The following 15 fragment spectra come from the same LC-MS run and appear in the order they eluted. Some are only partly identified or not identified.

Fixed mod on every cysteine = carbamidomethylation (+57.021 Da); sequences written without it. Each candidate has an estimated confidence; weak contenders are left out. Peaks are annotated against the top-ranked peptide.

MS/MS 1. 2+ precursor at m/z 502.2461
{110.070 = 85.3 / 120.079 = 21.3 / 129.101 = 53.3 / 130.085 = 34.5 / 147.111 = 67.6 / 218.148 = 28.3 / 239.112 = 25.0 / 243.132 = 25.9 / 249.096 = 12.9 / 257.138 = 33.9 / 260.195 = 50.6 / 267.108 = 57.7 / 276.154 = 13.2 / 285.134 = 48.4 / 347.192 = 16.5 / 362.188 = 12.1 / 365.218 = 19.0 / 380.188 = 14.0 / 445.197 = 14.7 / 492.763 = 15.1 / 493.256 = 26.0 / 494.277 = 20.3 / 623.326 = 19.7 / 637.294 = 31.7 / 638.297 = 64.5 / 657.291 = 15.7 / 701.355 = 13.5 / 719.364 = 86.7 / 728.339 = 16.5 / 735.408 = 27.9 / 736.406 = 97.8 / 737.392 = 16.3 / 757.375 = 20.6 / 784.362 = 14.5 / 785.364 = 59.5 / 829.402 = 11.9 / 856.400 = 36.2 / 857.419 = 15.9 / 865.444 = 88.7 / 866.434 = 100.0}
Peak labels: 147.111 [y1 +K], 276.154 [y2 +E], 347.192 [y3 +A], 719.364 [y7], 866.434 [y8 +F], 285.134 [b2 +HF], 657.291 [b6], 728.339 [b7 +A], 129.101 [y1-H2O], 130.085 [y1-NH3], 445.197 [y4-NH3], 701.355 [y7-H2O], 257.138 [a2], 110.070 [immonium H], 120.079 [immonium F]
Candidate sequences:
  HFSVADAEK | 99%
Monoisotopic mass: 1002.4771 Da
Error: +0.6 ppm
Intensity explained: 43%

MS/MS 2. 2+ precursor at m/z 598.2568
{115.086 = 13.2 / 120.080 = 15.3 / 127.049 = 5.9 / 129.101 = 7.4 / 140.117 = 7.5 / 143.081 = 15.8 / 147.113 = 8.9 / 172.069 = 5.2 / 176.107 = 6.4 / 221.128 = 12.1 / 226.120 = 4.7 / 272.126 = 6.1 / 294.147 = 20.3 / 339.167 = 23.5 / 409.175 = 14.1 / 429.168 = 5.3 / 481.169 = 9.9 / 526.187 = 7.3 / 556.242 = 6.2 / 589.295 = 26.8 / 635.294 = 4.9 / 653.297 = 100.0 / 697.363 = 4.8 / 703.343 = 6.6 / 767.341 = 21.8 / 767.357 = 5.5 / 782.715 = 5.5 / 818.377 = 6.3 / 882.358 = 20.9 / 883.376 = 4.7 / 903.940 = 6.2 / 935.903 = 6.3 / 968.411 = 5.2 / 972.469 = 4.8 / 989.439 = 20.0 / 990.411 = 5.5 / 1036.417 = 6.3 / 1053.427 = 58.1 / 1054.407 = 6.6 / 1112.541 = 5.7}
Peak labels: 147.113 [y1 +K], 294.147 [y2 +M(ox)], 409.175 [y3 +D], 556.242 [y4 +F], 653.297 [y5 +P], 767.341 [y6 +N], 882.358 [y7 +D], 1053.427 [y9 +GN], 143.081 [b2 +AA], 429.168 [b5 +GND], 129.101 [y1-H2O], 589.295 [y5-CH4SO], 703.343 [y6-CH4SO], 526.187 [b6-NH3], 115.086 [a2], 172.069 [int(GN)], 120.080 [immonium F]
Candidate sequences:
  AAGNDNPFDM(ox)K | 99%
Monoisotopic mass: 1194.4975 Da
Error: +1.3 ppm
Intensity explained: 67%

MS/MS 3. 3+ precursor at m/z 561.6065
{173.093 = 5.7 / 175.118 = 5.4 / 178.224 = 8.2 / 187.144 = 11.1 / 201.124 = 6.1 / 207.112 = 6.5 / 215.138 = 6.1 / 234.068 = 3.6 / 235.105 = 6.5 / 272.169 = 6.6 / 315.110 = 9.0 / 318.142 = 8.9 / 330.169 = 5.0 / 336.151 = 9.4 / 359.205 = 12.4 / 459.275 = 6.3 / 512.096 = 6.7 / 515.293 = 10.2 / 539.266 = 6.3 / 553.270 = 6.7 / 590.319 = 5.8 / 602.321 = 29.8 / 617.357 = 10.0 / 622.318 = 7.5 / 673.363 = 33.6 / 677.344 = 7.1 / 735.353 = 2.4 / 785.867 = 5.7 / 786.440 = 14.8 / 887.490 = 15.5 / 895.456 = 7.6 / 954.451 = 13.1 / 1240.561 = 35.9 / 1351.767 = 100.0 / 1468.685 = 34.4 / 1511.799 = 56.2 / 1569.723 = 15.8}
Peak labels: 175.118 [y1 +R], 1240.561 [y9], 1468.685 [y11 +DI], 1569.723 [y12 +T], 215.138 [b2 +LT], 330.169 [b3 +D], 187.144 [a2]
Candidate sequences:
  LTDIYCENLKEER | 90%
Monoisotopic mass: 1681.7981 Da
Error: -0.3 ppm
Intensity explained: 21%

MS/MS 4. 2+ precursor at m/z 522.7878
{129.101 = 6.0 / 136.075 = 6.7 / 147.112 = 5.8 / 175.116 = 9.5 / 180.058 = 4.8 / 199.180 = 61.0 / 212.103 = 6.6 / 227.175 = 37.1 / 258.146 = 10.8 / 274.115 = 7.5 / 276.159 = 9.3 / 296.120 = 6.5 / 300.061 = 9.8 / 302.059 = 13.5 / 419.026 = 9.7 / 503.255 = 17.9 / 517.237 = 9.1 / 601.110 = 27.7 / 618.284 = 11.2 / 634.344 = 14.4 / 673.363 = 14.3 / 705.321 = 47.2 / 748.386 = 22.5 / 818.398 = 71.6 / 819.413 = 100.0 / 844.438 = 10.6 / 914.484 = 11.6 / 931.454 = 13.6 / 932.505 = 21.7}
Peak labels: 175.116 [y1 +R], 503.255 [y4 +AQE], 618.284 [y5 +D], 705.321 [y6 +S], 818.398 [y7 +L], 227.175 [b2 +LL], 199.180 [a2]
Candidate sequences:
  LLLSDAQER | 99%
Monoisotopic mass: 1043.5611 Da
Error: -0.1 ppm
Intensity explained: 43%
Likely interfering peptide: LLANIADTSK (2+), giving 147.112 [y1], 634.344 [y6], 748.386 [y7], 819.413 [y8], 932.505 [y9]

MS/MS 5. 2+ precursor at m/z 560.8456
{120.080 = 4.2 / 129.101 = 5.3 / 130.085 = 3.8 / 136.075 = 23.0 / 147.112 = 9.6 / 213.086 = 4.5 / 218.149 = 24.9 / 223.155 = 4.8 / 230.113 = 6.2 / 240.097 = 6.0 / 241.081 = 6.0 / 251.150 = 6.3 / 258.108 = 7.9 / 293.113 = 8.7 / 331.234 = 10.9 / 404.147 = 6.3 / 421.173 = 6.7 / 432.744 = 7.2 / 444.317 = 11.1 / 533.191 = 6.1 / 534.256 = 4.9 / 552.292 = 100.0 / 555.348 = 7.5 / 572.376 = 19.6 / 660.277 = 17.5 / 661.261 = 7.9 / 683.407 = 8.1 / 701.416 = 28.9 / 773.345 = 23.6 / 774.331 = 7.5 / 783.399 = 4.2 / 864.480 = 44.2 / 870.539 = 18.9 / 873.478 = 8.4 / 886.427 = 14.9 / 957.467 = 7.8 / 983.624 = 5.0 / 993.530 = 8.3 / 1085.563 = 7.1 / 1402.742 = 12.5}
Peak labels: 147.112 [y1 +K], 218.149 [y2 +A], 870.539 [y10], 983.624 [y11 +L], 251.150 [b2 +HL], 129.101 [y1-H2O], 130.085 [y1-NH3], 223.155 [a2]
Candidate sequences:
  HLGAALIVAGAK | 90%
Monoisotopic mass: 1119.6764 Da
Error: +0.2 ppm
Intensity explained: 15%
Likely interfering peptide: QEYEQLIAK (2+), giving 258.108 [b2], 331.234 [y3], 421.173 [b3], 444.317 [y4], 572.376 [y5], 701.416 [y6], 864.480 [y7], 993.530 [y8]

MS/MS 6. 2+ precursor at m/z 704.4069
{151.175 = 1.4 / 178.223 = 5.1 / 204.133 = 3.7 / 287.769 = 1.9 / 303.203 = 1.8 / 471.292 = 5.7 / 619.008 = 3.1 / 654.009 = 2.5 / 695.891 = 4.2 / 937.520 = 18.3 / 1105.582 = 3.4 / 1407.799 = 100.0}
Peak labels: 204.133 [y2 +GK], 303.203 [y3 +V], 471.292 [y5 +PA], 937.520 [b10], 695.891 [parent-NH3^2], 1407.799 [parent]
Candidate sequences:
  RASGGPNALLPAVGK | 60%

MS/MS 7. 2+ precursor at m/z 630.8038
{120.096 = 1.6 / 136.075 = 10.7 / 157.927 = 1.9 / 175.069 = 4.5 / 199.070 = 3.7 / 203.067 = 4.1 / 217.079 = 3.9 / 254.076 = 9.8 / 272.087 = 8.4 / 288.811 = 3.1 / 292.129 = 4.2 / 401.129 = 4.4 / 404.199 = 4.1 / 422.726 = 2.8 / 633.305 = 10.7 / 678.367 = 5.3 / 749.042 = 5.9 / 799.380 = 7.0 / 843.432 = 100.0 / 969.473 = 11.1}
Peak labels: 799.380 [y6], 969.473 [y8 +AV], 292.129 [b2 +YQ], 136.075 [immonium Y]
Candidate sequences:
  YQAVYEFNAR | 60%

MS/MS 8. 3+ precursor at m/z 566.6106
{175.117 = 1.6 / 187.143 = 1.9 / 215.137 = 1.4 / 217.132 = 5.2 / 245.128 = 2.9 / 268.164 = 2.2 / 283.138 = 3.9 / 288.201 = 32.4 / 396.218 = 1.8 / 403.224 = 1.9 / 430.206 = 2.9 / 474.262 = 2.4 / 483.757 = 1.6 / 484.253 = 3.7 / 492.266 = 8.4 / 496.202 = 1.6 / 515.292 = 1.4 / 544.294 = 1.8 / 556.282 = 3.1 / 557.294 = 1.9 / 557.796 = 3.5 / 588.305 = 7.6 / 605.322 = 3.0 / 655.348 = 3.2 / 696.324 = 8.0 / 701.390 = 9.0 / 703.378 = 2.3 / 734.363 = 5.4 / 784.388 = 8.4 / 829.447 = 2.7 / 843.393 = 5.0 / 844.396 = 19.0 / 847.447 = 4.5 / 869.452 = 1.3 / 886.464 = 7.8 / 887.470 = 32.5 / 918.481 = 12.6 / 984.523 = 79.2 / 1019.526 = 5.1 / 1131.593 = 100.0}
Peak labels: 496.202 [y4], 696.324 [y6 +SL], 556.282 [b5], 655.348 [b6 +V], 784.388 [b7 +E]
Candidate sequences:
  RNEGVVEFASLSDM(ox)K | 90%
Monoisotopic mass: 1696.8090 Da
Error: +0.6 ppm
Intensity explained: 6%

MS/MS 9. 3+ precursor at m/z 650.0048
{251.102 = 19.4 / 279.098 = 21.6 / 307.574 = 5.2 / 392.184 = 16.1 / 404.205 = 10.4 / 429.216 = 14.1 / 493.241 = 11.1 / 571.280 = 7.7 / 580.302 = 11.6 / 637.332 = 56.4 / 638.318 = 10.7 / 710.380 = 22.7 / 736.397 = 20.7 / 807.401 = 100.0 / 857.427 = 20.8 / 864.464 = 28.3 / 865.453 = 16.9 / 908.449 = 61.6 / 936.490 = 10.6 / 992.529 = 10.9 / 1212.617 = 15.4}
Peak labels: 580.302 [y6], 637.332 [y7 +G], 736.397 [y8 +V], 864.464 [y10 +GA], 992.529 [y12 +GA], 710.380 [b6], 857.427 [b7 +M(ox)], 429.216 [b7^2], 571.280 [b11^2], 1212.617 [b12 +A], 251.102 [int(SY)]
Candidate sequences:
  KAFSYLM(ox)VGAGAVGGAYAAK | 90%
Monoisotopic mass: 1946.9924 Da
Error: +0.1 ppm
Intensity explained: 46%

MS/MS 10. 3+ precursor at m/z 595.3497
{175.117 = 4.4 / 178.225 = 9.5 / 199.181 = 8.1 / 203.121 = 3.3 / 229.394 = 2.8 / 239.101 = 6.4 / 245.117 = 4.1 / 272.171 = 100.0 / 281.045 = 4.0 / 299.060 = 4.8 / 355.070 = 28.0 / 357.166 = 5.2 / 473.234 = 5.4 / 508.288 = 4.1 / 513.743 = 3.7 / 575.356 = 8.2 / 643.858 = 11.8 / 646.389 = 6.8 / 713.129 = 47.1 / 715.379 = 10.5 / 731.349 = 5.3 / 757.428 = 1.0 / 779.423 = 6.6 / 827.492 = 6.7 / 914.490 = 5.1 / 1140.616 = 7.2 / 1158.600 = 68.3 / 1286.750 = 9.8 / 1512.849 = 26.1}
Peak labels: 175.117 [y1 +R], 272.171 [y2 +P], 731.349 [y6], 715.379 [y12^2], 779.423 [y13^2 +K], 827.492 [b7], 1512.849 [b13], 199.181 [a2], 473.234 [int(PFID)]
Candidate sequences:
  ILKPFIDLLDTKDPR | 90%
Monoisotopic mass: 1783.0244 Da
Error: +1.6 ppm
Intensity explained: 42%

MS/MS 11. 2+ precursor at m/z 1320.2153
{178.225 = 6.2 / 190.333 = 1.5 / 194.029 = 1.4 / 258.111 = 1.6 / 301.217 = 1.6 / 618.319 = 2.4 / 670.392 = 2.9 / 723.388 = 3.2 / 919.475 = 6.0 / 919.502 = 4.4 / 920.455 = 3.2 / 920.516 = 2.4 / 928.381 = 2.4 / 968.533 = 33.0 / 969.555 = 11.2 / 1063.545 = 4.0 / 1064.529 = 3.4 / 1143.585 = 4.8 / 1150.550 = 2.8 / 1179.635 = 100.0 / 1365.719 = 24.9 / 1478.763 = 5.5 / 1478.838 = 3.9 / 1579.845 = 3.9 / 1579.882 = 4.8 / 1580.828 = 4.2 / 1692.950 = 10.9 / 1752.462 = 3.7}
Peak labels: 968.533 [y9], 1179.635 [y11 +PN], 1365.719 [y13 +SV], 1478.838 [y14 +I], 1579.882 [y15 +T], 1692.950 [y16 +L], 1143.585 [b12-H2O]
Candidate sequences:
  VTSTLSSDGVLTISVPNPPGVQETLK | 60%

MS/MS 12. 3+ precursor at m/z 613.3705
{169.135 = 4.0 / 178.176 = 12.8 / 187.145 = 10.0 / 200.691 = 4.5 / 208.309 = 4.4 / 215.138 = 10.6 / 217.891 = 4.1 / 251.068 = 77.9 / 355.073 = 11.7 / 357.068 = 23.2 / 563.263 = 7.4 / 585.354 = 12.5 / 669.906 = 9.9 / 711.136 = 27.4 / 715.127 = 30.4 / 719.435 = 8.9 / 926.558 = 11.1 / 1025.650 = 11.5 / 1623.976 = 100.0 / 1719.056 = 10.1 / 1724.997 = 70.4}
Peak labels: 585.354 [y5], 926.558 [y8 +NKV], 1025.650 [y9 +V], 669.906 [y12^2 +LSI], 1623.976 [y15 +GEV], 1724.997 [y16 +T], 215.138 [b2 +LT], 187.145 [a2]
Candidate sequences:
  LTGEVLSIVNKVPELVK | 90%
Monoisotopic mass: 1837.0925 Da
Error: -1.5 ppm
Intensity explained: 51%

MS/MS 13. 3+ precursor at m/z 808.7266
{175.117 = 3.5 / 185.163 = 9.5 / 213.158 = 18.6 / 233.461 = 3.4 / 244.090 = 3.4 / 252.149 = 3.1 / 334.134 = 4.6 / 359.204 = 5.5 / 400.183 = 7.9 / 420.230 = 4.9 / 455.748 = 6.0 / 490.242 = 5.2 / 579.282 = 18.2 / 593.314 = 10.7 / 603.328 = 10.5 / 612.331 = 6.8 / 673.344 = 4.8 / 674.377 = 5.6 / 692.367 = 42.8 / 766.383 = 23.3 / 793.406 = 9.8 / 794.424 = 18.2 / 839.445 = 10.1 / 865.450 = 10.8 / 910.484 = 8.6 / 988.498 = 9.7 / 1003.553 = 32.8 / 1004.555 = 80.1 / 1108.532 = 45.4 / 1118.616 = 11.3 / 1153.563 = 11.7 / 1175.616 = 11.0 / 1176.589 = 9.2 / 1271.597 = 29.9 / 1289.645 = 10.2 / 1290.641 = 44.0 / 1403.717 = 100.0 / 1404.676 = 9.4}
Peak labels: 175.117 [y1 +R], 490.242 [y3 +WE], 603.328 [y4 +L], 766.383 [y5 +Y], 865.450 [y6 +V], 1108.532 [y9 +GDA], 1271.597 [y10 +Y], 593.314 [b5], 692.367 [b6 +V], 839.445 [b7 +F], 420.230 [b7^2], 910.484 [b8 +A], 455.748 [b8^2], 1153.563 [b10 +DQ]
Candidate sequences:
  HVEVQVFADQYGDAVYLWER | 99%
Monoisotopic mass: 2423.1546 Da
Error: +1.4 ppm
Intensity explained: 34%

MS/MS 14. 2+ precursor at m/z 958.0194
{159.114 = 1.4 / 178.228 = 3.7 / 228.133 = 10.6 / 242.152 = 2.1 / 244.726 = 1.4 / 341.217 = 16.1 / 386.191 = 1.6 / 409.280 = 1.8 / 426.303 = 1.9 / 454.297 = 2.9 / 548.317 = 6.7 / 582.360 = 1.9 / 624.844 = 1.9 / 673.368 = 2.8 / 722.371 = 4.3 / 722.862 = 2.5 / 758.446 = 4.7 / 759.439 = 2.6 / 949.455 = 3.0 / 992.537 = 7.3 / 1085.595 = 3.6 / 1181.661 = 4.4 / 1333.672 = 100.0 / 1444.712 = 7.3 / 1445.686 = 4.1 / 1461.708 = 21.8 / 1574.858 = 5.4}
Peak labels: 548.317 [y4], 758.446 [y6 +PI], 992.537 [y8 +YA], 1333.672 [y11 +PED], 228.133 [b2 +LN], 341.217 [b3 +L], 454.297 [b4 +I], 582.360 [b5 +Q], 1444.712 [y12-NH3], 722.371 [y12-H2O^2], 722.862 [y12-NH3^2], 426.303 [a4]
Candidate sequences:
  LNLIQPEDYAPIPIYR | 90%
Monoisotopic mass: 1914.0251 Da
Error: -0.4 ppm
Intensity explained: 73%

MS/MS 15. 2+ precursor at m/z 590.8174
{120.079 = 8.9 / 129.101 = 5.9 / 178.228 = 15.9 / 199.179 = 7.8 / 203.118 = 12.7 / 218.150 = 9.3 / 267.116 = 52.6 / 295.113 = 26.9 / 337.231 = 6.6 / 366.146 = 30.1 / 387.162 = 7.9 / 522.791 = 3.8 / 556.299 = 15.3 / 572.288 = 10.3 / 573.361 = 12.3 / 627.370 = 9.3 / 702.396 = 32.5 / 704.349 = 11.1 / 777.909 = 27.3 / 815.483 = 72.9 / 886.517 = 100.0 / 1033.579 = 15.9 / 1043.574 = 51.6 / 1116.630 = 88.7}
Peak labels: 218.150 [y2 +AK], 573.361 [y5 +ELL], 702.396 [y6 +E], 815.483 [y7 +L], 886.517 [y8 +A], 1033.579 [y9 +F], 295.113 [b2 +M(ox)F], 366.146 [b3 +A], 129.101 [y1-H2O], 267.116 [a2], 120.079 [immonium F]
Candidate sequences:
  M(ox)FALEELLAK | 99%
Monoisotopic mass: 1179.6209 Da
Error: -0.6 ppm
Intensity explained: 58%

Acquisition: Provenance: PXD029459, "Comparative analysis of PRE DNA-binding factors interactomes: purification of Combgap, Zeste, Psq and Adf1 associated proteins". The biological material was derived from Drosophila melanogaster. S2 nuclear extract immunoprecipitated with antibody-coupled protein A Sepharose, SDS elution, TCA precipitation, SDC reduction/alkylation, trypsin digestion, SDB-RPS StageTip cleanup; nanoLC C18 reverse phase, Orbitrap Fusion Lumos, DDA with HCD. Peptides were produced with trypsin as the protease. Measurements were performed with Orbitrap Fusion Lumos as the instrument.